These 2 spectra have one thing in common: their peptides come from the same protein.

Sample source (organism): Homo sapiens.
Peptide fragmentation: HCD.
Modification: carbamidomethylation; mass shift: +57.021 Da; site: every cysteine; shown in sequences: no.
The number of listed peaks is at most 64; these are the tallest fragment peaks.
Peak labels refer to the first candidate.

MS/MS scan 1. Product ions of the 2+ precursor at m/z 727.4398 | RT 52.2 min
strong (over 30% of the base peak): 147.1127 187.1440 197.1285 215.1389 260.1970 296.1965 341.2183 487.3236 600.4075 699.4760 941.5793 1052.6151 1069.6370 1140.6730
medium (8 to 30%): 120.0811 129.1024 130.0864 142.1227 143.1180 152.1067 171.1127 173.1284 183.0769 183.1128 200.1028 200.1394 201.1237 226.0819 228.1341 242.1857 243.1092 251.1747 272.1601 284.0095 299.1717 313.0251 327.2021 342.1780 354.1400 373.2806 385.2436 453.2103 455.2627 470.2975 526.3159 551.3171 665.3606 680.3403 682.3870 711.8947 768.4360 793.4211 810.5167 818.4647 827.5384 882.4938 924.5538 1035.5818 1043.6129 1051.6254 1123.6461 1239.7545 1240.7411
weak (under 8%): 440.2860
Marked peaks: 147.1127 y1 +K | 260.1970 y2 +I | 373.2806 y3 +L | 487.3236 y4 +N | 600.4075 y5 +L | 699.4760 y6 +V | 827.5384 y7 +Q | 941.5793 y8 +N | 1069.6370 y9 +Q | 1140.6730 y10 +A | 215.1389 b2 +LT | 385.2436 b4 +VA | 129.1024 y1-H2O | 130.0864 y1-NH3 | 242.1857 y2-H2O | 470.2975 y4-NH3 | 924.5538 y8-NH3 | 1052.6151 y9-NH3 | 1123.6461 y10-NH3 | 197.1285 b2-H2O | 296.1965 b3-H2O | 187.1440 a2 | 143.1180 internal VA-CO | 171.1127 internal VA | 173.1284 internal TV-CO | 183.1128 internal TV-H2O | 200.1028 internal AQ | 200.1394 internal QV-CO | 201.1237 internal TV | 228.1341 internal QV | 243.1092 internal QN | 272.1601 internal TVA | 299.1717 internal VAQ | 327.2021 internal VLN | 341.2183 internal QVL | 342.1780 internal NQV | 440.2860 internal VLNL | 455.2627 internal NQVL
Peptide call: LTVAQNQVLNLIK, 0.99

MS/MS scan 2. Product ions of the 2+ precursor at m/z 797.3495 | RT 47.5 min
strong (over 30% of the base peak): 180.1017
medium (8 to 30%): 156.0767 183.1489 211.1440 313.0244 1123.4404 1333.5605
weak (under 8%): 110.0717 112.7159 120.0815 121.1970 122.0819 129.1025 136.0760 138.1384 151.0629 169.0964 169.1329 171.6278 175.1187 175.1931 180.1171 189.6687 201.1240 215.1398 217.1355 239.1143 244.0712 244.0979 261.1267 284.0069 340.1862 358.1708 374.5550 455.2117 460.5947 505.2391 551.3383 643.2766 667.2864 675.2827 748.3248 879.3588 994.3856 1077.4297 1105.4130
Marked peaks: 156.0767 y1 +H | 358.1708 y3 +TT | 505.2391 y4 +F | 748.3248 y6 +NE | 879.3588 y7 +M | 994.3856 y8 +D | 1123.4404 y9 +E | 1333.5605 y11 +PL | 667.2864 y11++ | 261.1267 b2 +IM(ox) | 239.1143 y2-H2O | 1105.4130 y9-H2O | 340.1862 internal PLE | 455.2117 internal PLED | 110.0717 H immonium | 120.0815 F immonium
Peptide call: IM(ox)PLEDMNEFTTH, 0.99

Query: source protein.
Replication protein A 32 kDa subunit (RPA2, P15927).

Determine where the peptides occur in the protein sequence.
IMPLEDMNEFTTH (146-158), LTVAQNQVLNLIK (205-217).

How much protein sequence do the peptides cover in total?
Sequence coverage is 10% (26 of 270 residues).